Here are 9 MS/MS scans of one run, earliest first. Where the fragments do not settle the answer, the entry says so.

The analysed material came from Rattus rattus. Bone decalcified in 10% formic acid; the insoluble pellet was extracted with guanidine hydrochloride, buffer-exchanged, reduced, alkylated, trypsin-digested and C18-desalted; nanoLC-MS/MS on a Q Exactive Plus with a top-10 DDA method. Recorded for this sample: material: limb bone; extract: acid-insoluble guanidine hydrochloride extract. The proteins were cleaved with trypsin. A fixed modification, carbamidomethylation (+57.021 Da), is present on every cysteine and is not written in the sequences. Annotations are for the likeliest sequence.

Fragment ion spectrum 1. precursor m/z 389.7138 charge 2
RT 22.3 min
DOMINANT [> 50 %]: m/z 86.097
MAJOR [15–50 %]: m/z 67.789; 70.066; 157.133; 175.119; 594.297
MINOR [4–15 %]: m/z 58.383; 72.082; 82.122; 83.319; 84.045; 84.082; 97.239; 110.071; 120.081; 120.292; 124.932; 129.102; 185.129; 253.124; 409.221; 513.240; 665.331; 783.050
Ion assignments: 84.05 = immonium Q-NH3 | 86.10 = immonium L/I | 157.13 = a2 | 175.12 = y1 | 185.13 = b2 | 409.22 = y3 | 594.30 = y5 | 665.33 = y6
Best hit: LAQGAYR
Certainty: fair
Next best: none

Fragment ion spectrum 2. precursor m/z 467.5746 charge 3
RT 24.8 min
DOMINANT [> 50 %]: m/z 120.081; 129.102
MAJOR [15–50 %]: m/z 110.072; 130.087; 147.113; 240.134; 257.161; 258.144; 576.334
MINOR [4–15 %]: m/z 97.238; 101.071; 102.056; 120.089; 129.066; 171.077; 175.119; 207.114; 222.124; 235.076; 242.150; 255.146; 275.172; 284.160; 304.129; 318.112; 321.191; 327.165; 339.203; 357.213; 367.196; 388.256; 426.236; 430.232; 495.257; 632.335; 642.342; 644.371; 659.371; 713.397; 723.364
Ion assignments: 101.07 = immonium Q | 102.06 = a1 | 120.08 = immonium F | 129.10 = y1-H2O | 130.09 = y1-NH3 | 147.11 = y1 | 235.08 = int. M(ox)S | 240.13 = b2-H2O | 242.15 = int. LQ | 257.16 = y2-H2O | 258.14 = b2 | 275.17 = y2 | 339.20 = b3-H2O | 357.21 = b3 | 388.26 = y3 | 426.24 = b4-H2O | 430.23 = int. STLQ | 576.33 = y5 | 659.37 = y6-CH4SO | 723.36 = y6
Best hit: EKVSSFM(ox)STLQK
Certainty: good
Next best: none
Modifications: oxidation on M7
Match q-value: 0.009
Source protein: Apolipoprotein A-IV (Apoa4, P02651)

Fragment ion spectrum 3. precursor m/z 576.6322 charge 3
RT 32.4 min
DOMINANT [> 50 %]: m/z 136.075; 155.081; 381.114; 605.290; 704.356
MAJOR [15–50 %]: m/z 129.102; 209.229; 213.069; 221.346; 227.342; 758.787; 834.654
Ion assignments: 605.29 = y5 | 704.36 = y6
Best hit: KELEEQLGPVAEETR
Certainty: tentative
Next best: none

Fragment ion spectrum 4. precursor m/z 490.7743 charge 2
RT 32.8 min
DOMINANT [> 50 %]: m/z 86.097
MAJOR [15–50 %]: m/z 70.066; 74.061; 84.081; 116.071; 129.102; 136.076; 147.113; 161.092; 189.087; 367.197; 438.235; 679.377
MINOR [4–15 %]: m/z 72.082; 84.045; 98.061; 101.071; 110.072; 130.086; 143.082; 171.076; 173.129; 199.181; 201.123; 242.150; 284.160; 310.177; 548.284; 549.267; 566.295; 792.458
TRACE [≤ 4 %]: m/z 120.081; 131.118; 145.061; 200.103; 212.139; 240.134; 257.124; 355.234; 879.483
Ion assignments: 74.06 = immonium T | 84.05 = immonium Q-NH3 | 84.08 = immonium K-NH3 | 86.10 = immonium L/I | 101.07 = immonium Q | 120.08 = immonium F | 129.10 = y1-H2O | 130.09 = y1-NH3 | 147.11 = y1 | 161.09 = a2 | 171.08 = b2-H2O | 189.09 = b2 | 284.16 = b3-H2O | 548.28 = y5-H2O | 549.27 = y5-NH3 | 566.30 = y5 | 679.38 = y6 | 792.46 = y7
Best hit: STLLFSQGK
Certainty: good
Next best: none
Modifications: none
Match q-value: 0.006
Source protein: General transcription factor IIIC subunit 3 (Gtf3c3, D4A7Q9)

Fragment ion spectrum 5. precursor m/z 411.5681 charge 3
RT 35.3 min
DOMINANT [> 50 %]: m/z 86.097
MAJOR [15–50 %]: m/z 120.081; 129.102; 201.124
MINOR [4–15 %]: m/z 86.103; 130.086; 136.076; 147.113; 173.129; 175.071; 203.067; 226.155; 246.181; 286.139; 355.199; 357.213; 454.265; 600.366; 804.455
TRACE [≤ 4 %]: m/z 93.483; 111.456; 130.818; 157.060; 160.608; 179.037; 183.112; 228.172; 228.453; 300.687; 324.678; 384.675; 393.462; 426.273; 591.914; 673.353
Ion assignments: 86.10 = immonium L/I | 120.08 = immonium F | 129.10 = y1-H2O | 130.09 = y1-NH3 | 147.11 = y1 | 173.13 = a2 | 175.07 = int. SD-CO | 183.11 = b2-H2O | 201.12 = b2 | 203.07 = int. SD | 226.16 = int. PK | 228.17 = y2-H2O | 246.18 = y2 | 286.14 = int. DLG | 300.69 = y5 2+ | 355.20 = int. PKE | 357.21 = y3-H2O | 454.27 = int. PKEV | 600.37 = y5 | 804.46 = y7
Best hit: ISDLGFPKEVK
Certainty: good
Next best: none
Modifications: none
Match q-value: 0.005
Source protein: Collagenase 3 (Mmp13, P23097)

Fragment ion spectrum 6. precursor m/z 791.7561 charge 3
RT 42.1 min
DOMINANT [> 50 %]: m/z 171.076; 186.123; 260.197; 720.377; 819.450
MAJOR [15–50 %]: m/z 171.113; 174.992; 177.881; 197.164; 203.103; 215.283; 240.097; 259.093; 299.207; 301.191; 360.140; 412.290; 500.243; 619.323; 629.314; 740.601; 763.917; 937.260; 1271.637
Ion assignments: 171.11 = b2 | 260.20 = y2 | 299.21 = b3 | 360.14 = int. TEE | 412.29 = b4 | 500.24 = int. DRID | 619.32 = y5 | 720.38 = y6 | 819.45 = y7
Best hit: LGKIVDRIDSDGDGLVTTEELK
Certainty: good
Next best: none
Modifications: none
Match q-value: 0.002

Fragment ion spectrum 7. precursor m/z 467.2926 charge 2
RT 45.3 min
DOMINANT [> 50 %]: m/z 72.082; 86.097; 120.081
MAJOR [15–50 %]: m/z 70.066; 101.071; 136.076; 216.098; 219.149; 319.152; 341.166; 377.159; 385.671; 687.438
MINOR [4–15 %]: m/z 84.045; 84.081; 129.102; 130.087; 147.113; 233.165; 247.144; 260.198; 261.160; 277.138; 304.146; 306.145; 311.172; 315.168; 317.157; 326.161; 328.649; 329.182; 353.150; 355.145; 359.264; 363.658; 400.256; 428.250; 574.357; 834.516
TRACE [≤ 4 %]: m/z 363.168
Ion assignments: 72.08 = immonium V | 84.05 = immonium Q-NH3 | 84.08 = immonium K-NH3 | 86.10 = immonium L/I | 101.07 = immonium Q | 120.08 = immonium F | 129.10 = y1-H2O | 130.09 = y1-NH3 | 147.11 = y1 | 216.10 = int. SQ | 219.15 = a2 | 233.17 = int. FL-CO | 247.14 = b2 | 260.20 = y2 | 261.16 = int. FL | 311.17 = int. LSQ-H2O | 315.17 = int. SQV | 329.18 = int. LSQ | 359.26 = y3 | 428.25 = int. LSQV | 574.36 = y5 | 687.44 = y6 | 834.52 = y7
Best hit: VFLSQVIK
Certainty: good
Next best: none
Modifications: none
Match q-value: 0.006
Source protein: Matrilin-1 (Matn1, F7FNH3)

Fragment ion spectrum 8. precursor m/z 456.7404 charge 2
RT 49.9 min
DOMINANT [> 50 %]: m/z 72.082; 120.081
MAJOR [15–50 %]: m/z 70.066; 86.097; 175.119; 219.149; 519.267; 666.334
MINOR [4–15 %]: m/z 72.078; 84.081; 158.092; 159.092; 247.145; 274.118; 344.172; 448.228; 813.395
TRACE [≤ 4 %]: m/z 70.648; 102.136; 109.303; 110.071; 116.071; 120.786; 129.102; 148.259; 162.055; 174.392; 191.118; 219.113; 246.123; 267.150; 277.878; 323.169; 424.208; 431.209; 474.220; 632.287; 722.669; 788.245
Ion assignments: 72.08 = immonium V | 120.08 = immonium F | 158.09 = y1-NH3 | 159.09 = immonium W | 175.12 = y1 | 191.12 = int. FA-CO | 219.11 = int. FA | 219.15 = a2 | 246.12 = int. SW-CO | 247.15 = b2 | 274.12 = int. SW | 344.17 = y2-NH3 | 431.21 = y3-NH3 | 448.23 = y3 | 519.27 = y4 | 666.33 = y5 | 813.40 = y6
Best hit: VFFASWR
Certainty: good
Next best: none
Modifications: none
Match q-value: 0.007
Source protein: Myeloperoxidase (Mpo, A0A0G2K1A2)

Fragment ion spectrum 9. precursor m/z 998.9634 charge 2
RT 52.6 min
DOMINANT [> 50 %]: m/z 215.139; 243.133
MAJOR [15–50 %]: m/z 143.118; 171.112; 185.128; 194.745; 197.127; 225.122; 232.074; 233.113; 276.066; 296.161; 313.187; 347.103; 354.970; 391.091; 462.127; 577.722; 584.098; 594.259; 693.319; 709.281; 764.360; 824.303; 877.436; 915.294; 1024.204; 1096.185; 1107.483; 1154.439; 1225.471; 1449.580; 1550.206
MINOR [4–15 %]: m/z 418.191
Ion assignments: no ion series assigned
Best hit: unknown